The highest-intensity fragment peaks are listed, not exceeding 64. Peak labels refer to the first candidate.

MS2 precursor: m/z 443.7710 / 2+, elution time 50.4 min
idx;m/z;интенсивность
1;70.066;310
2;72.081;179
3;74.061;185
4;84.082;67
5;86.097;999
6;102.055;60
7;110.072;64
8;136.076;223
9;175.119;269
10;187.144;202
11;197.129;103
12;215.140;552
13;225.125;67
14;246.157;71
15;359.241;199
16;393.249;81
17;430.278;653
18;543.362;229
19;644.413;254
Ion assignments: 86.097 -> Imm-L/I, 430.278 -> y4, 215.140 -> a2, 175.119 -> y1, 644.413 -> y6, 543.362 -> y5, 359.241 -> y3, 74.061 -> Imm-T, 246.157 -> y2, 225.125 -> b2-H2O, 102.055 -> a1
Best hit: ELTIALAR (99%)
Modified residues: none; Matched intensity: 74%; Observed mass: 885.527 Da; Order not shown by the fragments: E1-L2

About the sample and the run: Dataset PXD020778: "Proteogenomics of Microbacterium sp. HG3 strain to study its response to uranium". This one is from Microbacterium sp. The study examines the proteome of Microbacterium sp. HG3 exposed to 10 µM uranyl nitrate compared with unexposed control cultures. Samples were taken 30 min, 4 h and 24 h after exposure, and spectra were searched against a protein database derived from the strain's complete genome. Sample details: strain: HG3. Protein digestion was performed with trypsin. Spectra were acquired on Q Exactive HF.